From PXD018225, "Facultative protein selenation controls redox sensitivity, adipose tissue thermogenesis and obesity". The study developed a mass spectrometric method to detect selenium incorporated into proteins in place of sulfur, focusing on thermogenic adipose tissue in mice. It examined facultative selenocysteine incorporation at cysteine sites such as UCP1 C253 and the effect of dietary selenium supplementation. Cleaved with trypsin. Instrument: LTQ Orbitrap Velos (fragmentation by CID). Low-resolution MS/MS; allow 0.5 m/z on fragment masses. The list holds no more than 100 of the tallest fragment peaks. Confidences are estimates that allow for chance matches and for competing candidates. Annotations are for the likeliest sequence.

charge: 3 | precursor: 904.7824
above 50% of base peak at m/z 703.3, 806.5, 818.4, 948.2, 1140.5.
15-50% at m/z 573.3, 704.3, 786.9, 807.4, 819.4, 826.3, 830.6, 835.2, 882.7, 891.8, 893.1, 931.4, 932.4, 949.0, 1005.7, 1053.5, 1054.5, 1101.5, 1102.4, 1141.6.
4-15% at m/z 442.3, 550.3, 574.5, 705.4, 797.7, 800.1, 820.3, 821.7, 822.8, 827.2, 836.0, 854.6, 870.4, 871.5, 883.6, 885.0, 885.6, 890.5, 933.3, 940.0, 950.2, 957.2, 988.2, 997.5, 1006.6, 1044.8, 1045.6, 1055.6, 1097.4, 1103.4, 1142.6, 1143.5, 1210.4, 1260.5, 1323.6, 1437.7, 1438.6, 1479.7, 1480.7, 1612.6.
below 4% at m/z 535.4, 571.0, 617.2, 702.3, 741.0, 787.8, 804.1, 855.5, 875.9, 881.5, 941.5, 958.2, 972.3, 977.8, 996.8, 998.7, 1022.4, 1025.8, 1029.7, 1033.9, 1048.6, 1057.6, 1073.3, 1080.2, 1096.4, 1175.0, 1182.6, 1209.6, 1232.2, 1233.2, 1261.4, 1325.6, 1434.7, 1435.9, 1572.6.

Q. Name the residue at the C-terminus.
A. Residue: arginine (R).

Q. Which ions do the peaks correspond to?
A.
* 703.3 = y7
* 818.4 = y8
* 931.4 = y9
* 1101.5 = y11
* 786.9 = y15++
* 830.6 = y16++
* 442.3 = b2
* 573.3 = b3
* 890.5 = b6
* 1053.5 = b7
* 1140.5 = b8
* 1480.7 = b11
* 806.5 = b12++
* 835.2 = b13++
* 891.8 = b14++
* 948.2 = b15++
* 1005.7 = b16++
* 826.3 = b13-H2O++ or b13-NH3++
* 574.5 = b3 13C
* 704.3 = y7 13C
* 819.4 = y8 13C
* 932.4 = y9 13C
* 1054.5 = b7 13C
* 1141.6 = b8 13C

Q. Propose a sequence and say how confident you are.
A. [TMT6plex]-IVMPGYYSPENMGLLDPATSDGR (0.99)

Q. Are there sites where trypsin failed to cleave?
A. None were missed.